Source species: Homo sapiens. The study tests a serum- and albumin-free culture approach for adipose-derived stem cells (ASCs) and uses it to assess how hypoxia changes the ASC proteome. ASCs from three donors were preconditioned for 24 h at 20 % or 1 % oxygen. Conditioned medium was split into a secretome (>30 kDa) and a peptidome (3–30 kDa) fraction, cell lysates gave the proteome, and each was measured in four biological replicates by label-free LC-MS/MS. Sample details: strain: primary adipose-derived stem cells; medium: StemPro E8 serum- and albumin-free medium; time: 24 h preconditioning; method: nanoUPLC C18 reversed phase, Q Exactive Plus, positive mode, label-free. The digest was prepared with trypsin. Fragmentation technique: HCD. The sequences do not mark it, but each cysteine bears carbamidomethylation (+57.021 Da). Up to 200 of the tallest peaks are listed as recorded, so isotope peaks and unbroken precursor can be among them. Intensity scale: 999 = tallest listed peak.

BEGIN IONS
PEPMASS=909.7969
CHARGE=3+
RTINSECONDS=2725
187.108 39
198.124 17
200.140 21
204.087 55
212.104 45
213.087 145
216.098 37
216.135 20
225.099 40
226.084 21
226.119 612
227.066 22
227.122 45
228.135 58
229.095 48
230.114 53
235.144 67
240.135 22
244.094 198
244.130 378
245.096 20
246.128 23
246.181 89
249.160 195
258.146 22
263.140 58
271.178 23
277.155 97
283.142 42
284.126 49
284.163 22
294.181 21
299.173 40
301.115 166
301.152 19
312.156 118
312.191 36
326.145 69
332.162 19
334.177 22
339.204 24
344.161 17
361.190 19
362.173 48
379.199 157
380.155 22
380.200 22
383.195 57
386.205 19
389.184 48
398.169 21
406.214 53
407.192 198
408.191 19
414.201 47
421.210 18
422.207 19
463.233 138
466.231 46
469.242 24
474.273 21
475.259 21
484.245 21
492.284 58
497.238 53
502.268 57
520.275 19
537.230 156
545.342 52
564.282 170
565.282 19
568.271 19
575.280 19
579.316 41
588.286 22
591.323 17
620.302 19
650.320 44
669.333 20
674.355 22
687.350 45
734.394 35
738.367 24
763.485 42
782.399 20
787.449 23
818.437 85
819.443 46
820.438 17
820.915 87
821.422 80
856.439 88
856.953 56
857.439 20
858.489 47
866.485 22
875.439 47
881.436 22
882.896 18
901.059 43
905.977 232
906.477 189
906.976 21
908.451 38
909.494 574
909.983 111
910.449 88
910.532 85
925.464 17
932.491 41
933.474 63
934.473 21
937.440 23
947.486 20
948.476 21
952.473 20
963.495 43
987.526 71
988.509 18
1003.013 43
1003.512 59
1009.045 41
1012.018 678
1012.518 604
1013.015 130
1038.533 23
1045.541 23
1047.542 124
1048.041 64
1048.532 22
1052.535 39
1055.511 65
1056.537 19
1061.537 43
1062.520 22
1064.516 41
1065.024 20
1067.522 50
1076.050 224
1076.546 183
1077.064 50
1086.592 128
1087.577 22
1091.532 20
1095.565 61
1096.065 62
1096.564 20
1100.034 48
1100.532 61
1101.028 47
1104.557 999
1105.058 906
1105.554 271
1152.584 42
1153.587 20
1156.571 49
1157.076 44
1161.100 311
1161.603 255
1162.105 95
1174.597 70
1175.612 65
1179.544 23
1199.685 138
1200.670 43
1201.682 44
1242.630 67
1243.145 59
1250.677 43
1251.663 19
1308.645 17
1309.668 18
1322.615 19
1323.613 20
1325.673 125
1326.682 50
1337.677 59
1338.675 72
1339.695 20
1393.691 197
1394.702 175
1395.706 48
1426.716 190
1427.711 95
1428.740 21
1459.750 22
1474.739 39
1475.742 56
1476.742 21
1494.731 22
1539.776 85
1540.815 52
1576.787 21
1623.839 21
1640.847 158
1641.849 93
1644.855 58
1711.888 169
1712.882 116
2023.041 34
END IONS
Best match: GSVYIGGAPDVATLTGGRFSSGITGCVK
Confidence in the match: almost certain, 99%
Mods: only the fixed ones
Chemical formula: C118H191N33O39S
Calculated mass: 2726.3698 Da
Mass error: -0.3 ppm
Matched intensity: 65%
Source protein: Basement membrane-specific heparan sulfate proteoglycan core protein (HSPG2, P98160)
Protein positions: 4330-4357
Order taken from the database: G1-V3, G17-R18, F19-S21, G22-I23, V27-K28
Fragment annotation:
187.11	int. SV
213.09	int. PD
216.10	int. TGG
216.14	a3
226.12	b3-H2O
227.12	b3-H2O isotope
228.14	int. IGG
235.14	int. VY-CO
240.14	int. SGI-H2O
244.13	b3
246.18	y2
249.16	int. YI-CO
258.15	int. SGI
263.14	int. VY
277.16	int. YI
283.14	int. GGAP
284.13	int. APD
299.17	int. IGGA
312.16	int. PDV
334.18	int. YIG
379.20	a4
380.20	a4 isotope
383.20	int. APDV
389.18	b4-H2O
406.21	y3
407.19	b4
408.19	b4 isotope
463.23	y4
492.28	a5
502.27	b5-H2O
520.28	b5
564.28	y5
565.28	y5 isotope
687.35	b8-H2O
734.39	y7
820.92	y16²⁺
821.42	y16²⁺ isotope
856.44	y17²⁺
905.98	y18²⁺
906.48	y18²⁺ isotope
906.98	y18²⁺ 2nd isotope
963.50	y19²⁺
988.51	b21-H2O²⁺
1003.01	y20-H2O²⁺
1003.51	y20-NH3²⁺
1012.02	y20²⁺
1012.52	y20²⁺ isotope
1013.02	y20²⁺ 2nd isotope
1038.53	y21-H2O²⁺
1047.54	y21²⁺
1048.04	y21²⁺ isotope
1055.51	y10
1067.52	y22-NH3²⁺
1076.05	y22²⁺
1076.55	y22²⁺ isotope
1095.57	y23-H2O²⁺
1096.07	y23-H2O²⁺ isotope
1096.56	y23-H2O²⁺ 2nd isotope
1104.56	y23²⁺
1105.06	y23²⁺ isotope
1105.55	y23²⁺ 2nd isotope
1152.58	b25-H2O²⁺
1161.10	y24²⁺
1161.60	y24²⁺ isotope
1162.11	y24²⁺ 2nd isotope
1242.63	y25²⁺
1308.65	y13-NH3
1325.67	y13
1326.68	y13 isotope
1426.72	y14
1427.71	y14 isotope
1459.75	b16
1539.78	y15
1623.84	y16-NH3
1640.85	y16
1641.85	y16 isotope
1711.89	y17
1712.88	y17 isotope
2023.04	y20